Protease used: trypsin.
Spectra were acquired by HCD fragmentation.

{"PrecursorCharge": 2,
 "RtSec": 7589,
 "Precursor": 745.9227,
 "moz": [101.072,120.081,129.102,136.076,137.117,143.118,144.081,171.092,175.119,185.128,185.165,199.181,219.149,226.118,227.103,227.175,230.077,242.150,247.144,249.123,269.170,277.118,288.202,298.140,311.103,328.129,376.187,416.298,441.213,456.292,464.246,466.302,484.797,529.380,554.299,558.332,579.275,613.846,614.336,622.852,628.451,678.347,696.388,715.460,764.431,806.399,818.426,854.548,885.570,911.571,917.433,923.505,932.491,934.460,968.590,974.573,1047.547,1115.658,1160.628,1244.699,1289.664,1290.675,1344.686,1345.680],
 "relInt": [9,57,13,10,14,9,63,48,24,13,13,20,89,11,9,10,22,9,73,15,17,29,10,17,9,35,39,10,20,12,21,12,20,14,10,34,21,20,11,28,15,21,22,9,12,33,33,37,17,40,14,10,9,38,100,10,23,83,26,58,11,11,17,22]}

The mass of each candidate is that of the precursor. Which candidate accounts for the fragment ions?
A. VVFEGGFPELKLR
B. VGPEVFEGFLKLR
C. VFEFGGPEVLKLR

C fits best. A count of matched b and y ions gives 5 for A, 5 for B and 17 for C.

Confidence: 99%
What each peak is: y1 (175.119), y2 (288.202), y3 (416.298), y4 (529.380), y5 (628.451), y7 (854.548), y8 (911.571), y8^2 (456.292), y9 (968.590), y9^2 (484.797), y10 (1115.658), y10^2 (558.332), y11 (1244.699), y11^2 (622.852), y12^2 (696.388), b2 (247.144), b3 (376.187), y11-H2O^2 (613.846), y11-NH3^2 (614.336), a2 (219.149), internal PE (227.103), internal FE-CO (249.123), internal FE (277.118), immonium F (120.081)